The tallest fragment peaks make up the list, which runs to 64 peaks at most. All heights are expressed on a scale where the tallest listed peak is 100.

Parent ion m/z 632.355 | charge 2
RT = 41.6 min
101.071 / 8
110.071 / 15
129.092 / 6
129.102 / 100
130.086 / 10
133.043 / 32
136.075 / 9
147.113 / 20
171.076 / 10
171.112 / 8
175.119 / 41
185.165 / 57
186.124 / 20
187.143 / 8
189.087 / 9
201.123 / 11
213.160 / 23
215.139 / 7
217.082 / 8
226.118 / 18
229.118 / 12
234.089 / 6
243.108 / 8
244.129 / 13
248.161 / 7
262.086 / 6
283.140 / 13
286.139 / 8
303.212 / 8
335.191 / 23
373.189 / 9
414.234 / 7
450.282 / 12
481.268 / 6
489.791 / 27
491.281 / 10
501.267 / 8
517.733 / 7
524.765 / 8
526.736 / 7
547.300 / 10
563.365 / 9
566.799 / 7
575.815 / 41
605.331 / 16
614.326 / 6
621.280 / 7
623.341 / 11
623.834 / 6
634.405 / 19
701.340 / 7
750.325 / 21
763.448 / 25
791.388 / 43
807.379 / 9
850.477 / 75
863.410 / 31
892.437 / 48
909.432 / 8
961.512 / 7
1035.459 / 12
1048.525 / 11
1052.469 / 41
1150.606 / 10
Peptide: IGDKSEAIFKR, probability 99%
Chemical formula: C56H94N16O17 | Monoisotopic mass: 1262.6983 Da | Share of listed intensity explained: 32% | Bond coverage: 10 of 10 | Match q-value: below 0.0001 | Protein match: Ornithine aminotransferase (DPMN_067559, A0A9D3YVH1) | Measured neutral mass: 1262.695 Da | Order taken from the database: none
What each peak is:
y1 175.119
y2 303.212
y3 450.282
y4 563.365
y5 634.405
y6 763.448
y7 850.477
y8++ 489.791
y9++ 547.300
y10 1150.606
y10++ 575.815
b2 171.112
b3 286.139
b4 414.234
b5 501.267
b7 701.340
b9 961.512
y8-NH3++ 481.268
y10-H2O++ 566.799
prec-H2O++ 623.341
prec-NH3++ 623.834

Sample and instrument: The sample was prepared from Dreissena rostriformis bugensis. Recorded for this sample: material: digestive gland. For digestion, trypsin was used. Measurements were performed with Q Exactive HF-X as the instrument.